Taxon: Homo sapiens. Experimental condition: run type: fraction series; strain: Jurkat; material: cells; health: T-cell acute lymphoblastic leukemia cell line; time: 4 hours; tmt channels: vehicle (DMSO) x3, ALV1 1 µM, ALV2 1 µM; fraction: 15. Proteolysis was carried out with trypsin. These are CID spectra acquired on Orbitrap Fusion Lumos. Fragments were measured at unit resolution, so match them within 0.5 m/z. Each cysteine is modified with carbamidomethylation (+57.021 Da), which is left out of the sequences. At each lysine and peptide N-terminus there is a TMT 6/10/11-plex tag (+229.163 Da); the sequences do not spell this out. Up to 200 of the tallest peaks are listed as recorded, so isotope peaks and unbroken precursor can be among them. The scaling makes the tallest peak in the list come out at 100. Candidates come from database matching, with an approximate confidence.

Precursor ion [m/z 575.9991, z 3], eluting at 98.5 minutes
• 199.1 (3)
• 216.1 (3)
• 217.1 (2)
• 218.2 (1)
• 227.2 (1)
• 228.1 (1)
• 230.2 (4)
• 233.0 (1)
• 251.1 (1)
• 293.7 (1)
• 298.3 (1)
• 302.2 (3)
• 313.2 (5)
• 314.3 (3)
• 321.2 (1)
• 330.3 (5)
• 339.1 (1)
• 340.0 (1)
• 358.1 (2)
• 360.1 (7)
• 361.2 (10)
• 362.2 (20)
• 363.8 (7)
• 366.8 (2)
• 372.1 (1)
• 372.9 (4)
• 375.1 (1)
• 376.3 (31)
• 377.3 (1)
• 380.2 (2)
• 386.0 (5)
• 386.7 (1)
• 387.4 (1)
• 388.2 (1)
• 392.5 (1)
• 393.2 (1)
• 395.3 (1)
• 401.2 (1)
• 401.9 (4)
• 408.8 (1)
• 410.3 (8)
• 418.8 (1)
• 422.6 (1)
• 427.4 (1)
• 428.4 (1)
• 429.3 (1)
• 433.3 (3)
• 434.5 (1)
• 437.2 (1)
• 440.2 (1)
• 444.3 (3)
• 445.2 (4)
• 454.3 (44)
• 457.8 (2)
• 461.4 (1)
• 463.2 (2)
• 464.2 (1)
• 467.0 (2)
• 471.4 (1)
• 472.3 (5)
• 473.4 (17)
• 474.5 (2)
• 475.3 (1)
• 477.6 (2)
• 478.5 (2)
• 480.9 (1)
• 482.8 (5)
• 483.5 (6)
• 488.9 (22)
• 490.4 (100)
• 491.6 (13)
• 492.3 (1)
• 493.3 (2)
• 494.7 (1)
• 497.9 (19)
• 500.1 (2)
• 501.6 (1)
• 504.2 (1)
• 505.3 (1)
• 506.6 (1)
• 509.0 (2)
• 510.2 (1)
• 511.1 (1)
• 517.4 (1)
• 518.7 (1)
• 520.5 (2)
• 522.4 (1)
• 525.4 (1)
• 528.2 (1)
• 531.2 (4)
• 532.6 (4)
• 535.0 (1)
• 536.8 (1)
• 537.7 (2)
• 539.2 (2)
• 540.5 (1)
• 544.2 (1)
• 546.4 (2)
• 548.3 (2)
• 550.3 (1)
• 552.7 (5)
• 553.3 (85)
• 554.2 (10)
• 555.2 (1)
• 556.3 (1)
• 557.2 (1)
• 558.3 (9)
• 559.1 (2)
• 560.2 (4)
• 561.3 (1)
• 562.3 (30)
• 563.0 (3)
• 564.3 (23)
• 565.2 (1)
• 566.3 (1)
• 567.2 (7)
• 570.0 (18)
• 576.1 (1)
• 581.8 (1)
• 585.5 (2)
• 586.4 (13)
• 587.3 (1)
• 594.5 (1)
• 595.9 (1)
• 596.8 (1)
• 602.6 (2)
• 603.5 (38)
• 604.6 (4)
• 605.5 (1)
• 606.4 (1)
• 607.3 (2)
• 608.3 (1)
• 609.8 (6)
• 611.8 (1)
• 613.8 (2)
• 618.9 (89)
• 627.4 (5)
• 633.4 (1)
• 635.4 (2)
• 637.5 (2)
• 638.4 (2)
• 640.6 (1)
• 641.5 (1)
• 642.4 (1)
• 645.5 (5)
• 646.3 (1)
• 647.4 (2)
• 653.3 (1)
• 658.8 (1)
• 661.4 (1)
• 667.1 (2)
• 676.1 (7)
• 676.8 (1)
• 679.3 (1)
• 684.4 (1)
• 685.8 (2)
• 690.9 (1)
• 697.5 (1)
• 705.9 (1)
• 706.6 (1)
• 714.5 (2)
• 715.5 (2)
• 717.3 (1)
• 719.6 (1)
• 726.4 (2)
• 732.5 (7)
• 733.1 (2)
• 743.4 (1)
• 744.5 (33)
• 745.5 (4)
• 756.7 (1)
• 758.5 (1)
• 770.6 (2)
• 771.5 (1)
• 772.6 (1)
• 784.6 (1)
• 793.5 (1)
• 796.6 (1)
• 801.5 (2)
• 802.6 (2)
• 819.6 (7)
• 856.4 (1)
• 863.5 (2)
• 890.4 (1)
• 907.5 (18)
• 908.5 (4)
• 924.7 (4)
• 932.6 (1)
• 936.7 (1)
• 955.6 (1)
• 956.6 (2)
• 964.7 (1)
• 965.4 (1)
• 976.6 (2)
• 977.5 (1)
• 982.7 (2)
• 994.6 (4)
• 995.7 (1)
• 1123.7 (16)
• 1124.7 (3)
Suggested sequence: SQISVYSELNK - 0.99
Modifications: only the fixed ones
Chemical formula: C71[13C]8H130N16[15N]2O24
Precursor mass error: +2.3 ppm
Bonds covered: 8 of 10
Source protein: Nucleolar protein 11 (NOL11, Q9H8H0)
Protein positions: 680-690
Residues whose order the peaks leave open: S1-I3
Peak labels:
m/z 490.4: y2
m/z 618.9: b9++
m/z 553.3: b8-H2O++
m/z 454.3: b6++
m/z 603.5: y3
m/z 744.5: b5
m/z 376.3: y1
m/z 562.3: b8++
m/z 488.9: b7-H2O++
m/z 497.9: b7++
m/z 907.5: b6
m/z 570.0: prec-H2O+++
m/z 473.4: y2-NH3
m/z 1123.7: b8
m/z 491.6: y2 M+1
m/z 586.4: y3-NH3
m/z 558.3: b3
m/z 732.5: y4
m/z 819.6: y5
m/z 645.5: b4
m/z 472.3: y2-H2O
m/z 627.4: b4-H2O
m/z 372.9: b5++
m/z 994.6: b7
m/z 745.5: b5 M+1
m/z 604.6: y3 M+1
m/z 908.5: b6 M+1
m/z 1124.7: b8 M+1
m/z 559.1: b3 M+1
m/z 976.6: b7-H2O
m/z 474.5: y2-NH3 M+1
m/z 377.3: y1 M+1
m/z 995.7: b7 M+1
m/z 587.3: y3-NH3 M+1
m/z 977.5: b7-H2O M+1
m/z 646.3: b4 M+1